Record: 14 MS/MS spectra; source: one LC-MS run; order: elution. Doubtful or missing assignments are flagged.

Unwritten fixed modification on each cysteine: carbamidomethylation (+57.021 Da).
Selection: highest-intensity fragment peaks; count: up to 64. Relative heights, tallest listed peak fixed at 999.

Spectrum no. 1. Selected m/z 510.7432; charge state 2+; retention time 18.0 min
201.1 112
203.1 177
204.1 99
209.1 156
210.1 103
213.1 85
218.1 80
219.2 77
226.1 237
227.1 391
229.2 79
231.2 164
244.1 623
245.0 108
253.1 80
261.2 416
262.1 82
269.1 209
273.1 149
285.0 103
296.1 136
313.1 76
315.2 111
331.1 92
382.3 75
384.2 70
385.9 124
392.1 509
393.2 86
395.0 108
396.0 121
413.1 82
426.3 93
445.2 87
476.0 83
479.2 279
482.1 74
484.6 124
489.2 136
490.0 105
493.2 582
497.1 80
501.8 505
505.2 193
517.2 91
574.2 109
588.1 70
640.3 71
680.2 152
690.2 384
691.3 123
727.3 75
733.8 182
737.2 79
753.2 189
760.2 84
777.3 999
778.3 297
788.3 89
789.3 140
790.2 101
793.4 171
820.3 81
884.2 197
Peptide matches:
1. DQSGQIMNK, probability 98%
Modifications: none
Formula: C40H69N13O16S
Share of listed intensity explained: 41%
Backbone bonds with an ion: 5 of 8
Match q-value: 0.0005
Peak labels: 261.2 is y2, 392.1 is y3, 505.2 is y4, 253.1 is y4^2+, 690.2 is y6, 777.3 is y7, 244.1 is b2, 331.1 is b3, 226.1 is b2-H2O, 313.1 is b3-H2O, 501.8 is precursor-H2O^2+, 393.2 is y3 13C, 691.3 is y6 13C, 778.3 is y7 13C

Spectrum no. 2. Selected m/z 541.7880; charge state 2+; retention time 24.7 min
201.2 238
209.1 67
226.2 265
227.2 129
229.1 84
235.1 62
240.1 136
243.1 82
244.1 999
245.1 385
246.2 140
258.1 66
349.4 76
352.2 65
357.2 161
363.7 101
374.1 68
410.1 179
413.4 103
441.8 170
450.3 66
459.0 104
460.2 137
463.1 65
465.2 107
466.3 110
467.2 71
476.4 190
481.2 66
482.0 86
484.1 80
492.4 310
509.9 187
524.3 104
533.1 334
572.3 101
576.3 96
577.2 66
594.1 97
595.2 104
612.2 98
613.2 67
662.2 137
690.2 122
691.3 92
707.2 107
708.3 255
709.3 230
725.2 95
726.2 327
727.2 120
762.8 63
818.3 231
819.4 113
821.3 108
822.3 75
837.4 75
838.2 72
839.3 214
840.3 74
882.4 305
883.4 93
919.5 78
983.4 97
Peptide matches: no confident match

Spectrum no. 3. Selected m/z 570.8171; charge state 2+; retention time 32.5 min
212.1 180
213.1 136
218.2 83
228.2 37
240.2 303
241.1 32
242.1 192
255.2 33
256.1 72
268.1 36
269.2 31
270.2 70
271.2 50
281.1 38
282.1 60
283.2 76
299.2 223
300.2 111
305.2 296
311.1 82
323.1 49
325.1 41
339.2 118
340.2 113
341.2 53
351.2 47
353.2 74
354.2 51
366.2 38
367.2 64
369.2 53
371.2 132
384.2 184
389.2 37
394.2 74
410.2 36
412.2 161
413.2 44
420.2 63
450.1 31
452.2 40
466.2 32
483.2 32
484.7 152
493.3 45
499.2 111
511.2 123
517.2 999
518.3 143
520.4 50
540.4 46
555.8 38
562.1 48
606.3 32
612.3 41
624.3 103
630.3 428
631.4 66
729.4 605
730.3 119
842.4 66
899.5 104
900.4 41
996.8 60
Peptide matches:
1. TAS(-18.01)GIVLPDSAK, probability 85%
Modifications: dehydration on S3
Formula: C50H85N13O17
Share of listed intensity explained: 64%
Backbone bonds with an ion: 9 of 11
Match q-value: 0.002
Peak labels: 218.2 is y2, 305.2 is y3, 420.2 is y4, 517.2 is y5, 630.3 is y6, 729.4 is y7, 842.4 is y8, 899.5 is y9, 484.7 is y10^2+, 242.1 is b3, 299.2 is b4, 412.2 is b5, 511.2 is b6, 624.3 is b7, 499.2 is y5-H2O, 612.3 is y6-H2O, 281.1 is b4-H2O, 394.2 is b5-H2O, 493.3 is b6-H2O, 606.3 is b7-H2O, 384.2 is a5, 413.2 is b5 13C, 518.3 is y5 13C, 631.4 is y6 13C, 730.3 is y7 13C, 900.4 is y9 13C

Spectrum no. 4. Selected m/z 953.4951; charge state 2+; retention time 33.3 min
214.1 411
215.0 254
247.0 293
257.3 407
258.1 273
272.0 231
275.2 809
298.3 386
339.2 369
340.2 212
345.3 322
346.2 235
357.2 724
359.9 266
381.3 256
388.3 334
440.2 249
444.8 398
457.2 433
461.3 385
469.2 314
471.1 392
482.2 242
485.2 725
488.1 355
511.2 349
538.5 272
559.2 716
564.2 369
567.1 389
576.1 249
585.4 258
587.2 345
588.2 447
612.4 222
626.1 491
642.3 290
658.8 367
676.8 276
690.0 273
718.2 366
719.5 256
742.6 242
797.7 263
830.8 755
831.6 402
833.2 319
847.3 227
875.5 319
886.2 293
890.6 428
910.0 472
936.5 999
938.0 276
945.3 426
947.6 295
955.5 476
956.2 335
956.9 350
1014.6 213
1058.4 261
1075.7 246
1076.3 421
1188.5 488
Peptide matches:
1. KIDMVMINNN(+0.98)NTELKK, probability 45%
2. KIDMVMINNNN(+0.98)TELKK, probability 35%
3. KIDMVMINN(+0.98)NNTELKK, probability 5%
Peak labels under the best match: 275.2 is y2, 388.3 is y3, 847.3 is y7, 1075.7 is y9, 538.5 is y9^2+, 1188.5 is y10, 357.2 is b3, 488.1 is b4, 587.2 is b5, 718.2 is b6, 1058.4 is y9-NH3, 339.2 is b3-H2O, 471.1 is b4-NH3, 214.1 is a2

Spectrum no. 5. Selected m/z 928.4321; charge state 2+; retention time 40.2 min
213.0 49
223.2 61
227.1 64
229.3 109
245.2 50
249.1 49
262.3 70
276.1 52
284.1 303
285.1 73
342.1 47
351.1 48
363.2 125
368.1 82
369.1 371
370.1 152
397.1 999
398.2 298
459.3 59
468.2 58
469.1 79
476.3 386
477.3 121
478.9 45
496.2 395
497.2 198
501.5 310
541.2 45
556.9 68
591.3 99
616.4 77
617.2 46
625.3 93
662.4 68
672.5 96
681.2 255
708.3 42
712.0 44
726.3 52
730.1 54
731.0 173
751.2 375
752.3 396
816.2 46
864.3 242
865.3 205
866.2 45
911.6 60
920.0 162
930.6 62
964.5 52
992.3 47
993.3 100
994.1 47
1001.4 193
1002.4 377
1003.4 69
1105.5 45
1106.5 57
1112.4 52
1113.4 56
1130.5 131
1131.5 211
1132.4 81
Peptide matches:
1. EN(-17.03)GLVETEHICDITSR, probability 70%
Peak labels: 262.3 is y2, 363.2 is y3, 476.3 is y4, 591.3 is y5, 751.2 is y6, 864.3 is y7, 1001.4 is y8, 501.5 is y8^2+, 1130.5 is y9, 616.4 is y10^2+, 227.1 is b2, 284.1 is b3, 397.1 is b4, 496.2 is b5, 625.3 is b6, 726.3 is b7, 992.3 is b9, 1105.5 is b10, 245.2 is y2-NH3, 459.3 is y4-NH3, 1113.4 is y9-NH3, 708.3 is b7-H2O, 369.1 is a4, 468.2 is a5, 964.5 is a9, 398.2 is b4 13C, 477.3 is y4 13C

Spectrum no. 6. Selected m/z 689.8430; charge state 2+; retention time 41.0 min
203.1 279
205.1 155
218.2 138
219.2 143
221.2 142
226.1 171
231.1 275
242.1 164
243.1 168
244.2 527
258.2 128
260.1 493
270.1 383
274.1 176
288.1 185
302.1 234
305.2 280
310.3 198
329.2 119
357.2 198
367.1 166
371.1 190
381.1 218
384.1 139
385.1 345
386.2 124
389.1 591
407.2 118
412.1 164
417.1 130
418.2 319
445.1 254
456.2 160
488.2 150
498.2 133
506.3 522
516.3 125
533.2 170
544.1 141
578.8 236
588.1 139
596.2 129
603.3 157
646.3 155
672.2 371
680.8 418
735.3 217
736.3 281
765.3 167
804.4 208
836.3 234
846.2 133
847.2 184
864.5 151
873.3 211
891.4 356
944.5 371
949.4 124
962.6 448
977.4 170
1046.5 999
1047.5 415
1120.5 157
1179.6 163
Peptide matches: no peptide assigned

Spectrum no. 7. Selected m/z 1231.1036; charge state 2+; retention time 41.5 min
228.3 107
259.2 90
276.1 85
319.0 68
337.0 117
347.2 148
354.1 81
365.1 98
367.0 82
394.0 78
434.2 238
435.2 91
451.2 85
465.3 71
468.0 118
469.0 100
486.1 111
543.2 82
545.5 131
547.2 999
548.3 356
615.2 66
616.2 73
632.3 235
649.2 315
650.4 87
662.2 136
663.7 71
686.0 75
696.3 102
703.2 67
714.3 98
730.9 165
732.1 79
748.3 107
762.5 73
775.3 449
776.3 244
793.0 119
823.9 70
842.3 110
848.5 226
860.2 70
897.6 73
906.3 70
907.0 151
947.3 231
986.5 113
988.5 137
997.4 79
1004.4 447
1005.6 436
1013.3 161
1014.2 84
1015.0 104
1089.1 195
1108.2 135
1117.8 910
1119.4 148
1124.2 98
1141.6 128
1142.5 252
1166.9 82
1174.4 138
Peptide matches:
1. NLGSNYVQHQAMLGGDIDISATR picked at isotope +1, probability 85%
2. NLGSNYVQ(+0.98)HQAMLGGDIDISATR, probability 10%
Modifications: none
Formula: C103H166N32O36S
Share of listed intensity explained: 58%
Backbone bonds with an ion: 15 of 22
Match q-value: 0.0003
Peak labels under the best match: 276.1 is y2, 347.2 is y3, 434.2 is y4, 547.2 is y5, 662.2 is y6, 775.3 is y7, 947.3 is y9, 1004.4 is y10, 1117.8 is y11, 793.0 is y15^2+, 906.3 is y17^2+, 486.1 is b5, 649.2 is b6, 748.3 is b7, 1013.3 is b9, 1141.6 is b10, 986.5 is y10-H2O, 897.6 is y17-H2O^2+, 354.1 is b4-H2O, 468.0 is b5-H2O, 632.3 is b6-NH3, 435.2 is y4 13C, 548.3 is y5 13C, 650.4 is b6 13C, 776.3 is y7 13C, 1014.2 is b9 13C

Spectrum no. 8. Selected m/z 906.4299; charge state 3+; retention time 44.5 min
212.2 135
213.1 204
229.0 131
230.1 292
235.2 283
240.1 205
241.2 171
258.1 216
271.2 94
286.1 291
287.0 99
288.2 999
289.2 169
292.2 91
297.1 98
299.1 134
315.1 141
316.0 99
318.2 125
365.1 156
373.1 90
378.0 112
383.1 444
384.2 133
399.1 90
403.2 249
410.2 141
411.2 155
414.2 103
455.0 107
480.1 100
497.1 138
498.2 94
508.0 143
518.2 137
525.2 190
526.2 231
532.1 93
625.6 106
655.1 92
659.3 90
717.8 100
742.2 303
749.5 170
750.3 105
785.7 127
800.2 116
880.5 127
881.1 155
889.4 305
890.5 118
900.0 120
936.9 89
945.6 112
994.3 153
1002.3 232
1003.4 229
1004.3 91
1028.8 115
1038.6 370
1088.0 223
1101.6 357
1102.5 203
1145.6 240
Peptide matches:
1. QEGLDVSVETCPHYVLFSHDDLR picked at isotope +1, probability 99%
Modifications: only the fixed ones
Formula: C118H178N32O40S
Share of listed intensity explained: 43%
Backbone bonds with an ion: 10 of 22
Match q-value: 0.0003
Peak labels: 288.2 is y2, 403.2 is y3, 518.2 is y4, 742.2 is y6, 889.4 is y7, 1101.6 is y9, 880.5 is y14^2+, 1088.0 is y18^2+, 258.1 is b2, 315.1 is b3, 271.2 is y2-NH3, 240.1 is b2-H2O, 297.1 is b3-H2O, 410.2 is b4-H2O, 411.2 is b4-NH3, 525.2 is b5-H2O, 526.2 is b5-NH3, 717.8 is b13-H2O^2+, 230.1 is a2, 890.5 is y7 13C, 1102.5 is y9 13C

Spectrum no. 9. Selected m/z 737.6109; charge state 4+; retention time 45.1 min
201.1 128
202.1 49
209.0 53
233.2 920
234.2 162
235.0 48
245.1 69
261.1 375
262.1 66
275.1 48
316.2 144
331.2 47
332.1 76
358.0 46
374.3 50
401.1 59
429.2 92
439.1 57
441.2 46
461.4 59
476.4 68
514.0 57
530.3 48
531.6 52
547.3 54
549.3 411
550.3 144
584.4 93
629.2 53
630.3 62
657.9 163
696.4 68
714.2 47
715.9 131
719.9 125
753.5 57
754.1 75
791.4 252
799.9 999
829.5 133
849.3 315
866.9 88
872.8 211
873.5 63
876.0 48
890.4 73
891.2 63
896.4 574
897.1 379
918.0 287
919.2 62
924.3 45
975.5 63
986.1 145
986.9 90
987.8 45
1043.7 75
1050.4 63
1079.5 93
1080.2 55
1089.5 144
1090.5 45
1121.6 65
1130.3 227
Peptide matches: unidentified

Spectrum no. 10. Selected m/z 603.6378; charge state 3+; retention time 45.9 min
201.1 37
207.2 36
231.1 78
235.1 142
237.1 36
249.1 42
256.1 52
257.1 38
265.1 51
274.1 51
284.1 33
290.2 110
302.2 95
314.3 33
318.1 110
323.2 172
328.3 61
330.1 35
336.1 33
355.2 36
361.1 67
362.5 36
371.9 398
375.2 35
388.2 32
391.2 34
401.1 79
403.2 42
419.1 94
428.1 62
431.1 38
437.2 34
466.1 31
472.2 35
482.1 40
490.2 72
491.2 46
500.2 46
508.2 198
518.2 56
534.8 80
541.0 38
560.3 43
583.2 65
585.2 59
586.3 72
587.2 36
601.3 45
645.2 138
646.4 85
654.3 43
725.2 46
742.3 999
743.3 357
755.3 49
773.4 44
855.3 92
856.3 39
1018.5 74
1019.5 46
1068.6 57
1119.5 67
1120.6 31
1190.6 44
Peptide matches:
1. STFT(-18.01)VTATYIPHFGER, probability 65%
2. ST(-18.01)FTVTATYIPHFGER, probability 15%
3. S(-18.01)TFTVTATYIPHFGER, probability 10%
Peak labels under the best match: 361.1 is y3, 508.2 is y4, 645.2 is y5, 323.2 is y5^2+, 742.3 is y6, 371.9 is y6^2+, 855.3 is y7, 428.1 is y7^2+, 1018.5 is y8, 1119.5 is y9, 560.3 is y9^2+, 1190.6 is y10, 336.1 is b3, 419.1 is b4, 518.2 is b5, 318.1 is b3-H2O, 401.1 is b4-H2O, 500.2 is b5-H2O, 601.3 is b6-H2O, 743.3 is y6 13C, 856.3 is y7 13C, 1019.5 is y8 13C, 1120.6 is y9 13C

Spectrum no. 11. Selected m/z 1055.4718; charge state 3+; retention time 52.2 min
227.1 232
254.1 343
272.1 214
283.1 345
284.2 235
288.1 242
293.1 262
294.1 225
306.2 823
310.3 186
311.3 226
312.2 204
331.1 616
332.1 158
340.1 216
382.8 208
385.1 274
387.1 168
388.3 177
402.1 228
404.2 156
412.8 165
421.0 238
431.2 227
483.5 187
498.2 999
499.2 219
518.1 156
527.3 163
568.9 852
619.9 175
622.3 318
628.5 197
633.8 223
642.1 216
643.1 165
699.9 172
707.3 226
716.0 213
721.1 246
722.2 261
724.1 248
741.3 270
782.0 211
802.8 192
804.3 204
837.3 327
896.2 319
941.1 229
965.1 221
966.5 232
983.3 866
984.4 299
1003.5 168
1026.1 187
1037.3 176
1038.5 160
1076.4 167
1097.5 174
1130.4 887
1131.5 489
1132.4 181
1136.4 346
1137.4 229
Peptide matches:
1. RPEDPELQNGFFYEPTIFSNCNSDMR picked at isotope +1, probability 98%
Modifications: only the fixed ones
Formula: C137H199N37O46S2
Share of listed intensity explained: 49%
Backbone bonds with an ion: 14 of 25
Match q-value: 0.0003
Peak labels: 306.2 is y2, 421.0 is y3, 622.3 is y5, 782.0 is y6, 896.2 is y7, 983.3 is y8, 1130.4 is y9, 941.1 is y15^2+, 254.1 is b2, 498.2 is b4, 724.1 is b6, 837.3 is b7, 1136.4 is b10, 568.9 is b10^2+, 716.0 is b12^2+, 288.1 is y2-H2O, 404.2 is y3-NH3, 499.2 is b4 13C, 984.4 is y8 13C, 1131.5 is y9 13C, 1137.4 is b10 13C

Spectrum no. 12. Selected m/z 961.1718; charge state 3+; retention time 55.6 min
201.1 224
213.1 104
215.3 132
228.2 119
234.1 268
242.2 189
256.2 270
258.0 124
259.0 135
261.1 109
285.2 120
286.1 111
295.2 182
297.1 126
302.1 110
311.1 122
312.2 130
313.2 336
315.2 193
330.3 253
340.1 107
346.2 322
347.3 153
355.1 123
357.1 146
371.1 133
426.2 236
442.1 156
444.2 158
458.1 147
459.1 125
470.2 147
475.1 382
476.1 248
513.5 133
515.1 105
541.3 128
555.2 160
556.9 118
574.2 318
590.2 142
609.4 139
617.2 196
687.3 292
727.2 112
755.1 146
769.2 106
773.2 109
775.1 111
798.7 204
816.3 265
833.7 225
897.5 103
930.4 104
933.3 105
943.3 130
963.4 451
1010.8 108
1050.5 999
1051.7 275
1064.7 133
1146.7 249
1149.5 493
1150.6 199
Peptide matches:
1. KLAPASDVFIEDLHEAGGVSAALNELSK, probability 65%
Peak labels: 234.1 is y2, 590.2 is y5, 798.7 is y16^2+, 1050.5 is y20^2+, 242.2 is b2, 313.2 is b3, 769.2 is b14^2+, 833.7 is b15^2+, 897.5 is b17^2+, 1146.7 is b23^2+, 295.2 is b3-H2O, 285.2 is a3 or b6^2+

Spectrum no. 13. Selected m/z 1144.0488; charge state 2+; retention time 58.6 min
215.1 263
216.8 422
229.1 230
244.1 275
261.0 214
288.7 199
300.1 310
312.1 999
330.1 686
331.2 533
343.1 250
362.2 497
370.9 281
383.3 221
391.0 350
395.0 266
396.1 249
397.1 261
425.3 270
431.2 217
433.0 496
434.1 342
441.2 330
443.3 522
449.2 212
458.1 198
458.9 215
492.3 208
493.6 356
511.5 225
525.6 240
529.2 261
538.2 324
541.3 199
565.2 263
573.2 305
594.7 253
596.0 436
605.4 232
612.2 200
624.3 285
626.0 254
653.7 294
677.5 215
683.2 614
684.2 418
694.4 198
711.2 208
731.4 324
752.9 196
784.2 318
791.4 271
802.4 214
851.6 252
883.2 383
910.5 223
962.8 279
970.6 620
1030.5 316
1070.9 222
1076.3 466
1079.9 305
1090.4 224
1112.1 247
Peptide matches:
1. DTLIEMEQDLQSSISYAGGTK picked at isotope +1, probability 90%
Modifications: none
Formula: C96H156N24O38S
Share of listed intensity explained: 28%
Backbone bonds with an ion: 9 of 20
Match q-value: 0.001
Peak labels: 362.2 is y4, 433.0 is y5, 596.0 is y6, 683.2 is y7, 883.2 is y9, 970.6 is y10, 216.8 is b2, 330.1 is b3, 443.3 is b4, 312.1 is b3-H2O

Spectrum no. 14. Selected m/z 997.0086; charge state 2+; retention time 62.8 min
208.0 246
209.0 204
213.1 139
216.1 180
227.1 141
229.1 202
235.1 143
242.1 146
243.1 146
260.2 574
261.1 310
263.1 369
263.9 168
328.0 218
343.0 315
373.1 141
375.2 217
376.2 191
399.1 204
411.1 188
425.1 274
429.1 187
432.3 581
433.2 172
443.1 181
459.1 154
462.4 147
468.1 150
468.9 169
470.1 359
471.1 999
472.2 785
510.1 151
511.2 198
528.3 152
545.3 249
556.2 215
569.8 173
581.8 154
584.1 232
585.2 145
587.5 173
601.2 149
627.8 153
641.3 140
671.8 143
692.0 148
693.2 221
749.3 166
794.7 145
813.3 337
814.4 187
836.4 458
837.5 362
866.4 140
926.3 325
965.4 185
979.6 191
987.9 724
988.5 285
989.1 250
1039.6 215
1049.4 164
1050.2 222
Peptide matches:
1. QPFDLNDLNVSGFIGDIK picked at isotope +1, probability 95%
Modifications: none
Formula: C90H138N22O29
Share of listed intensity explained: 36%
Backbone bonds with an ion: 9 of 17
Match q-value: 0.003
Peak labels: 260.2 is y2, 375.2 is y3, 432.3 is y4, 545.3 is y5, 749.3 is y7, 836.4 is y8, 581.8 is y11^2+, 373.1 is b3, 601.2 is b5, 242.1 is y2-H2O, 528.3 is y5-NH3, 208.0 is b2-H2O, 471.1 is b4-NH3, 813.3 is b7-NH3, 987.9 is precursor-H2O^2+, 433.2 is y4 13C, 814.4 is b7-NH3 13C

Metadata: Derived from Bacillus subtilis subsp. subtilis NCIB 3610 = ATCC 6051 = DSM 10. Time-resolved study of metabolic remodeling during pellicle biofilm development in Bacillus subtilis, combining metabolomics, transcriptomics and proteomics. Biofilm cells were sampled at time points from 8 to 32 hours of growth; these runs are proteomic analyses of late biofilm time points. Sample conditions: strain: NCIB 3610; material: pellicle biofilm cells; time: 32 h. The proteins were cleaved with trypsin. For these spectra the fragmentation method was HCD. Fragments were measured at unit resolution, so match them within 0.5 m/z.